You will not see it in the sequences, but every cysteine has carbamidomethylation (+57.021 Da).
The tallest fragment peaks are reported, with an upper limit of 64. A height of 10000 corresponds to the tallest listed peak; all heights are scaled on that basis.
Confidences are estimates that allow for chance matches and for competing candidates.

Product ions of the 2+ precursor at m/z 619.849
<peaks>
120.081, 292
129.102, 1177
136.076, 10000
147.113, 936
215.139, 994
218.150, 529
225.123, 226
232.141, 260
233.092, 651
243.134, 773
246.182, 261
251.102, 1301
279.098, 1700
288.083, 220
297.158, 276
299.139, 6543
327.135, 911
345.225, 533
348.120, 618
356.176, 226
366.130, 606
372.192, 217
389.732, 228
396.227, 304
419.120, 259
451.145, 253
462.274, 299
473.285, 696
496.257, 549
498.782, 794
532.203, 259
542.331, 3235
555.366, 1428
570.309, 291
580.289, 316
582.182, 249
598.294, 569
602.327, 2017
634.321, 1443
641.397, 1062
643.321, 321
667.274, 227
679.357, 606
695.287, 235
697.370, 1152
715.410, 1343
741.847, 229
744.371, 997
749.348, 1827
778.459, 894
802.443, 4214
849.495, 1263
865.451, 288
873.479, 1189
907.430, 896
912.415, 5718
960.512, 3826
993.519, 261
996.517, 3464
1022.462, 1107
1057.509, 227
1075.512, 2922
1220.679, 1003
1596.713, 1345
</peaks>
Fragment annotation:
- 147.11: y1
- 246.18: y2
- 542.33: y5
- 641.40: y6
- 778.46: y7
- 389.73: y7++
- 849.50: y8
- 498.78: y9++
- 243.13: b2
- 598.29: b5
- 697.37: b6
- 865.45: b8
- 993.52: b9
- 129.10: y1-H2O
- 225.12: b2-H2O
- 372.19: b3-H2O
- 580.29: b5-H2O
- 679.36: b6-H2O
- 215.14: a2
- 120.08: Imm-F
ID: ELFAHVPAQVK
Chance of being right: 0.99
Molecular formula: C58H91N15O15
Explained intensity: 20%
Cleavages seen: 8 of 10
Protein match: ubiquitinyl hydrolase 1 (LOC113492721, A0A7E5VD15)
Organism: Trichoplusia ni
Order not shown by the fragments: E1-L2, P7-A8

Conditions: Species in the dataset: Spodoptera frugiperda and Trichoplusia ni. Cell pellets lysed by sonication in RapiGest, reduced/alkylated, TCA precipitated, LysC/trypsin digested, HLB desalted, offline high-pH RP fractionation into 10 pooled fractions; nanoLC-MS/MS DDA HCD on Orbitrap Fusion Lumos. Sample details: strain: High Five; material: cells; extract: tryptic peptides, high pH reversed-phase prefractionated; method: MaxQuant Andromeda peak list, HCD FTMS. The sample was digested using trypsin. Fragments with a clear isotope pattern were recalculated as singly charged ions.